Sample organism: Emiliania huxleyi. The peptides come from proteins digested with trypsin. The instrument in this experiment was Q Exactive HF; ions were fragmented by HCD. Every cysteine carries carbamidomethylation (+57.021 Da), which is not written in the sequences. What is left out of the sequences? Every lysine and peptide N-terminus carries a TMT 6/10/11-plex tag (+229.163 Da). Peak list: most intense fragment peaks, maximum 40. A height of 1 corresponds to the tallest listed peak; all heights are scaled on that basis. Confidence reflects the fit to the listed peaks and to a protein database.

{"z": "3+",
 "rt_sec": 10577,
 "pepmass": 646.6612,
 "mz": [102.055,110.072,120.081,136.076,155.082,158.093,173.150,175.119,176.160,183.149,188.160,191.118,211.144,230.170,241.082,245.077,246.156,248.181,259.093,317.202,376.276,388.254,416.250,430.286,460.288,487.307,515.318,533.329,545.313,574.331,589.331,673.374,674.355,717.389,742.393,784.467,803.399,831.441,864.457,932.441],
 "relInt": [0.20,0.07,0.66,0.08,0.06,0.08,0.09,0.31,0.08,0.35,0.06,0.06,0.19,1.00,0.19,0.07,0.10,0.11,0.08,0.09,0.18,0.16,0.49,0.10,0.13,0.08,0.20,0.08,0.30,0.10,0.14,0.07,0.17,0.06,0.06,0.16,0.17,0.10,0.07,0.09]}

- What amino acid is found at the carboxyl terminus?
  Arginine, written R.

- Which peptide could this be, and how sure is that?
  SLDEEEAAFQETLAR 99%

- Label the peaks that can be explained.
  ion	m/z
whole tag	230.170
immonium F	120.081
y1+	175.119
b3+	545.313
immonium E	102.055
b4+	674.355
b5+	803.399
y5+	589.331
y4+	460.288
b2+	430.286
y2+	246.156
b6+	932.441
b1+	317.202
y1-NH3+	158.093
y7+	864.457
y6+	717.389

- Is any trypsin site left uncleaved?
  Count: 0.

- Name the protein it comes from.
  Uncharacterized protein (EMIHUDRAFT_445073, R1ECU6), residues 41 to 55.